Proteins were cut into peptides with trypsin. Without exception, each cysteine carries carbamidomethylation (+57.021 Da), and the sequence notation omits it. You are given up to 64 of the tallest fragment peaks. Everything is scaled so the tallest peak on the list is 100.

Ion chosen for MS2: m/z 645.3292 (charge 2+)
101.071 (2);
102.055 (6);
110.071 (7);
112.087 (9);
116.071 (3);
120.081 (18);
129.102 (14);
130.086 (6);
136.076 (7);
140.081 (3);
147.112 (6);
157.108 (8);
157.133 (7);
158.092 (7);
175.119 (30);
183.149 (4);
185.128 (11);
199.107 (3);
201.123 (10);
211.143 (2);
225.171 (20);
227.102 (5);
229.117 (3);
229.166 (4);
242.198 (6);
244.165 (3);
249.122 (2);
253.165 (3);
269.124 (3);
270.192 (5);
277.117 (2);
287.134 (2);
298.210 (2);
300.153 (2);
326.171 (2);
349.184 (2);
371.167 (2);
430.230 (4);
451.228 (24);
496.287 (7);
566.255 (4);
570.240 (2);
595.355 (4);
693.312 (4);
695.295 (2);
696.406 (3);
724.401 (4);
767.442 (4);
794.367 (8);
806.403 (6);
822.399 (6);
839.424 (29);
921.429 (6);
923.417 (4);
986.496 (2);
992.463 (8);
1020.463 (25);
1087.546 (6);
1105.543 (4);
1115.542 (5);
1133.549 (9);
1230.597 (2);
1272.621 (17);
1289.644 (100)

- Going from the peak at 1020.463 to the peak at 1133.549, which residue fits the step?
  Gap of 113.086 observed, consistent with residue mass 113.084 for leucine or isoleucine (L/I).

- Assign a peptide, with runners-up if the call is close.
  RLPEVEDFER (prob. 99%)

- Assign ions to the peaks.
  175.119 y1, 451.228 y3, 566.255 y4, 695.295 y5, 794.367 y6, 923.417 y7, 1020.463 y8, 1133.549 y9, 270.192 b2, 496.287 b4, 595.355 b5, 724.401 b6, 839.424 b7, 986.496 b8, 1115.542 b9, 157.108 y1-H2O, 158.092 y1-NH3, 287.134 y2-NH3, 253.165 b2-NH3, 822.399 b7-NH3, 242.198 a2, 696.406 a6, 1087.546 a9, 1289.644 parent, 326.171 int PEV, 570.240 int PEVED, 102.055 immonium E, 112.087 immonium R-NH3, 120.081 immonium F

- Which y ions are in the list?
  y1, y3, y4, y5, y6, y7, y8 and y9.

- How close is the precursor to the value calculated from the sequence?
  The computed m/z is 645.3279; the error is therefore +2.1 ppm.

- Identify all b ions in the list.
  b2, b4, b5, b6, b7, b8 and b9.